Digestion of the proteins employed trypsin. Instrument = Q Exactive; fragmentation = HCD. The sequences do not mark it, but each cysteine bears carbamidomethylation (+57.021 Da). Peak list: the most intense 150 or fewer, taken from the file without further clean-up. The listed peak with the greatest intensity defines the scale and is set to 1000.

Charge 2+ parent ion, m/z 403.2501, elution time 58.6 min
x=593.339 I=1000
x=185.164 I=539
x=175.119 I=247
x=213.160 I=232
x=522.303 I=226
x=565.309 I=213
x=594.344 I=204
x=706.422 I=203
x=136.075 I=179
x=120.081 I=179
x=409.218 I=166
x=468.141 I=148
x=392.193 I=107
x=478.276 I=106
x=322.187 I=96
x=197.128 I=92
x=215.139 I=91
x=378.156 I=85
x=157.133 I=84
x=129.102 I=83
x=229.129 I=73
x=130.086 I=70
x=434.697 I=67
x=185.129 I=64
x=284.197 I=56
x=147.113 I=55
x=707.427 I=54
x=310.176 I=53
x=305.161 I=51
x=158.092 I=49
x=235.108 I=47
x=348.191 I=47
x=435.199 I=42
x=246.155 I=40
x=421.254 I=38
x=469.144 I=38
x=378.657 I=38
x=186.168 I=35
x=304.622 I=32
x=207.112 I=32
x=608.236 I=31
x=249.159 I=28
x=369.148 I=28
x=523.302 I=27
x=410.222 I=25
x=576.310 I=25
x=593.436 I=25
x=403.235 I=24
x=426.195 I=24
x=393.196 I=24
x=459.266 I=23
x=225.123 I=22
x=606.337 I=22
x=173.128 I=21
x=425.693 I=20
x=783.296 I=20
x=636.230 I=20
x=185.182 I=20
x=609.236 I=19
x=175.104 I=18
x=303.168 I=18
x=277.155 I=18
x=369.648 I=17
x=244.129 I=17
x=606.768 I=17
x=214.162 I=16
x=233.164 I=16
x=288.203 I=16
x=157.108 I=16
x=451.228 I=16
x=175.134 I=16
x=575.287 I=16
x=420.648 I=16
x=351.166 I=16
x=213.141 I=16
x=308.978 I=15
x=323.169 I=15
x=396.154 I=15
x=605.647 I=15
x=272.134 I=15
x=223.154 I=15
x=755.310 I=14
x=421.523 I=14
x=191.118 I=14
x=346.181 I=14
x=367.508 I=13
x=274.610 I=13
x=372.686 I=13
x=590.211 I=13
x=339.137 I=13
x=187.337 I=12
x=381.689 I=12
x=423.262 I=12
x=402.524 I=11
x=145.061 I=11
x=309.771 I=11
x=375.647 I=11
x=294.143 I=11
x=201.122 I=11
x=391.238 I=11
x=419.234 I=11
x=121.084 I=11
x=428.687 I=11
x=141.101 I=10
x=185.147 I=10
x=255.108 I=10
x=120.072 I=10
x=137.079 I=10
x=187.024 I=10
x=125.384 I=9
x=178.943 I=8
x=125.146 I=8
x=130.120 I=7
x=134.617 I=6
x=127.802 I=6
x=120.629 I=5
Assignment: VLAIYAR
Certainty: secure
PTMs: none; Theoretical neutral mass: 804.4858 Da; Precursor error: -0.2 ppm; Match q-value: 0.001; Residues whose order the peaks leave open: none
Ion assignments: 175.12 y1, 246.16 y2, 409.22 y3, 522.30 y4, 593.34 y5, 706.42 y6, 213.16 b2, 284.20 b3, 157.11 y1-H2O, 158.09 y1-NH3, 229.13 y2-NH3, 392.19 y3-NH3, 576.31 y5-NH3, 185.16 a2, 157.13 internal-LA-CO, 185.13 internal-LA, 207.11 internal-YA-CO, 235.11 internal-YA, 249.16 internal-IY-CO, 277.16 internal-IY, 348.19 internal-AIY, 136.08 imm. Y, 137.08 imm. Y M+1, 186.17 a2 M+1, 214.16 b2 M+1, 393.20 y3-NH3 M+1, 410.22 y3 M+1, 523.30 y4 M+1, 594.34 y5 M+1, 707.43 y6 M+1